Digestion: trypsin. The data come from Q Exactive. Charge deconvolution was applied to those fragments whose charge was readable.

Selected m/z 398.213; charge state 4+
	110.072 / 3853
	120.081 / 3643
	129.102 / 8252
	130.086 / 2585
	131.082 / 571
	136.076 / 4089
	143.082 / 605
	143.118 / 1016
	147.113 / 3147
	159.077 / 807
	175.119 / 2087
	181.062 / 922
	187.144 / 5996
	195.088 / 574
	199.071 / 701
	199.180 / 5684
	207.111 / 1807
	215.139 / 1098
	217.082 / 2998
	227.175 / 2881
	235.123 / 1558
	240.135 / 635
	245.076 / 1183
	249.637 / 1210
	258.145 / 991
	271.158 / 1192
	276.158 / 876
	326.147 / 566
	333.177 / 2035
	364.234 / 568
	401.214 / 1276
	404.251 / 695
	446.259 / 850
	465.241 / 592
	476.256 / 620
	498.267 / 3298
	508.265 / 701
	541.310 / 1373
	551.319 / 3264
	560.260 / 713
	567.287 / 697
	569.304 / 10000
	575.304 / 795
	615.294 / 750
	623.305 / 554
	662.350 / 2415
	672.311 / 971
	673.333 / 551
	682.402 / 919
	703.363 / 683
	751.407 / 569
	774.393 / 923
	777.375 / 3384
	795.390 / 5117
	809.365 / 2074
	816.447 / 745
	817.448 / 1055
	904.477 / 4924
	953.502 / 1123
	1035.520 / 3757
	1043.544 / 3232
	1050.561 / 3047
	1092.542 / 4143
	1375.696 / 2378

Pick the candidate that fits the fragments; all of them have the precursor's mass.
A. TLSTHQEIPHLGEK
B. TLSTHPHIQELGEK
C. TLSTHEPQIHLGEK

TLSTHPHIQELGEK, choice B. Matching b and y ions: 7 for A, 13 for B and 7 for C.

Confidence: confident, 99%
Identified fragments: {"y1-18": 129.102, "a2": 187.144, "Imm-H": 110.072, "y1": 147.113, "y9": 1050.561, "y1-17": 130.086, "y12": 1375.696, "y3": 333.177, "y8": 953.502, "b2": 215.139, "y2-18": 258.145, "b7": 774.393, "y2": 276.158, "y4": 446.259, "y5": 575.304, "y7": 816.447, "b9^2": 508.265, "y6": 703.363, "int. STH": 326.147}